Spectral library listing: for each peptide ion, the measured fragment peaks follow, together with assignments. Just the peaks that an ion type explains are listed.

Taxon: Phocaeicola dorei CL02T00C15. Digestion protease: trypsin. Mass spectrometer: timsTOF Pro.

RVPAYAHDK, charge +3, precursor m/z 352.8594
228.183	9	a2
239.153	7	b2-NH3
262.138	26	y2
324.130	12	AHD internal
372.165	12	YAH internal
396.271	60	a4
399.201	67	y3
424.266	100	b4
452.232	12	y4-H2O
470.235	86	y4
559.336	15	a5
587.338	16	b5
615.285	5	y5-H2O
633.296	55	y5
658.365	11	b6
704.344	7	y6
Estimated confidence: almost certain

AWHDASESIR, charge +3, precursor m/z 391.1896
288.200	18	y2
296.164	13	y5(2+)
358.208	12	y3-NH3
375.233	96	y3
395.180	36	b3
439.176	92	WHD internal
448.717	52	y8-H2O(2+)
457.716	29	y8(2+)
486.269	52	y4-H2O
492.197	13	b4-H2O
504.281	100	y4
510.207	60	b4
542.246	19	y9-NH3(2+)
550.763	35	y9(2+)
563.240	15	b5-H2O
573.304	24	y5-H2O
591.309	30	y5
650.267	39	b6-H2O
662.348	56	y6
668.291	15	b6
759.357	30	y7-H2O
777.375	36	y7
914.424	13	y8
Estimated confidence: almost certain

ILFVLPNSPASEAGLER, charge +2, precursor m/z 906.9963
227.179	2	b2
261.158	4	LF internal
304.165	4	y2
360.228	17	LFV internal
374.243	46	b3
445.317	20	a4
473.312	100	b4
545.306	2	y5
557.270	2	y11-NH3(2+)
558.401	25	a5
586.396	85	b5
614.304	29	y12(2+)
655.454	3	a6
670.843	28	y13(2+)
674.351	3	y6
683.447	4	b6
711.373	2	y14-H2O(2+)
720.379	8	y14(2+)
761.380	2	y7
793.913	17	y15(2+)
797.489	4	b7
884.522	7	b8
898.488	6	precursor-NH3(2+)
929.467	19	y9
1016.502	2	y10
1130.546	2	y11
1210.563	2	y12-NH3
1227.593	49	y12
1340.671	5	y13
Estimated confidence: almost certain